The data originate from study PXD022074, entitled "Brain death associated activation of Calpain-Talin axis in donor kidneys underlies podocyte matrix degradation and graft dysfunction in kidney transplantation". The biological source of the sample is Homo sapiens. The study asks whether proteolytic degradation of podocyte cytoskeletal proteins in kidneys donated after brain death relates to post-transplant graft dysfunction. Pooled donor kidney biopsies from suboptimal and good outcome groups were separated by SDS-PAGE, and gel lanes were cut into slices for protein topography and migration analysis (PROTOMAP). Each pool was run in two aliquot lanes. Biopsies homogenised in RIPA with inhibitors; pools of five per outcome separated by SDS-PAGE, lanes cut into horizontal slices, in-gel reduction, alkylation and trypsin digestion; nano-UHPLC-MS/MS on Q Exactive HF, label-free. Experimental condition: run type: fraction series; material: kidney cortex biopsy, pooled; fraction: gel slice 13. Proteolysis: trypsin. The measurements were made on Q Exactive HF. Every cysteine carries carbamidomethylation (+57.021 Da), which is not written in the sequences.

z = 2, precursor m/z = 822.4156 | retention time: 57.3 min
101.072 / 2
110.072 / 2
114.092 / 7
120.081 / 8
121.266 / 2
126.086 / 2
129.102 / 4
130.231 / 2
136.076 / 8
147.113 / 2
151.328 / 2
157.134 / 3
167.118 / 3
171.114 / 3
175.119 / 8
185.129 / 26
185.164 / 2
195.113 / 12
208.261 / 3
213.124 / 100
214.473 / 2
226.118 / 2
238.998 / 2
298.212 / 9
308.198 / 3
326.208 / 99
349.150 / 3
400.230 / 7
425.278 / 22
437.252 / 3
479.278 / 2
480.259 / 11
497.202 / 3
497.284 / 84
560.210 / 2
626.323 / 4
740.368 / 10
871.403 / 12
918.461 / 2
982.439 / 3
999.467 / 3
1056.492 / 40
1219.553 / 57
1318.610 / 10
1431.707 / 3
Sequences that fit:
1. [Acetyl]-VALVYGQMNEPPGAR, 0.85
PTMs: acetylation on the N-terminus | Mass error: +1.8 ppm | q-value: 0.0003 | Species: Homo sapiens
Matched peaks: 213.124 b2, 326.208 b3, 497.284 y5, 1219.553 y11, 1056.492 y10, 185.129 a2, 425.278 b4, 195.113 b2-H2O, 871.403 y8, 480.259 y5-NH3, 1318.610 y12, 740.368 y7, 298.212 a3, 136.076 imm(Y), 175.119 y1, 114.092 a1, 400.230 y4, 626.323 y6, 982.439 y9-NH3, 308.198 b3-H2O, 349.150 YGQ internal, 999.467 y9, 1431.707 y13, 101.072 imm(Q), 226.118 PGA internal